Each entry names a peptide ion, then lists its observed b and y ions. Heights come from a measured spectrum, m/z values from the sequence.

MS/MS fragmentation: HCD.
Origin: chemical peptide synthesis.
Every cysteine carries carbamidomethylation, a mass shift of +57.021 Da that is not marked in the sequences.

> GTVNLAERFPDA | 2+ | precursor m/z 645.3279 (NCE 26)
> 1131.579 4 y10;
> 1032.511 39 y9;
> 988.521 34 b9;
> 918.468 26 y8;
> 841.453 13 b8;
> 805.384 100 y7;
> 734.347 41 y6;
> 685.352 2 b7;
> 605.304 22 y5;
> 566.293 9 y10(2+);
> 556.309 5 b6;
> 543.291 6 b10(2+);
> 516.759 4 y9(2+);
> 485.272 17 b5;
> 459.738 1 y8(2+);
> 449.203 13 y4;
> 421.230 4 b8(2+);
> 372.188 12 b4;
> 302.135 53 y3;
> 258.145 3 b3;
> 205.082 1 y2;
> 159.076 7 b2

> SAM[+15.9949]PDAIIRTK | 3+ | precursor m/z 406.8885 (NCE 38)
> 913.547 19 y8;
> 816.494 100 y7;
> 701.467 96 y6;
> 630.430 38 y5;
> 517.346 96 y4;
> 457.277 9 y8(2+);
> 408.751 2 y7(2+);
> 404.262 29 y3;
> 315.719 2 y5(2+);
> 306.112 10 b3;
> 259.176 2 y4(2+);
> 248.160 11 y2;
> 159.076 44 b2;
> 147.113 6 y1

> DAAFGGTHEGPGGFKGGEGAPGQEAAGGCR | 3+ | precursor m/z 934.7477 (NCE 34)
> 1916.867 1 y21;
> 1800.794 1 b20;
> 1543.692 2 b17;
> 1501.681 3 y16;
> 1429.650 1 b15;
> 1373.586 24 y15;
> 1316.565 7 y14;
> 1308.586 1 y28(2+);
> 1301.555 7 b14;
> 1273.067 5 y27(2+);
> 1259.543 3 y13;
> 1199.533 8 y26(2+);
> 1171.022 2 y25(2+);
> 1154.486 5 b13;
> 1142.512 2 y24(2+);
> 1130.501 21 y12;
> 1097.465 3 b12;
> 1091.988 6 y23(2+);
> 1073.479 8 y11;
> 1023.458 4 y22(2+);
> 1002.442 100 y10;
> 958.937 10 y21(2+);
> 943.390 7 b10;
> 930.426 4 y20(2+);
> 905.389 17 y9;
> 886.369 10 b9;
> 853.389 1 y18(2+);
> 848.368 6 y8;
> 772.350 3 b17(2+);
> 757.326 9 b8;
> 751.344 6 y16(2+);
> 743.839 2 b16(2+);
> 720.309 15 y7;
> 630.275 1 y13(2+);
> 620.267 1 b7;
> 591.267 22 y6;
> 537.243 2 y11(2+);
> 520.230 12 y5;
> 501.725 20 y10(2+);
> 462.198 2 b5;
> 449.193 11 y4;
> 405.177 2 b4;
> 392.171 3 y3;
> 335.150 2 y2;
> 296.137 2 y6(2+);
> 258.108 33 b3;
> 187.071 35 b2;
> 175.119 4 y1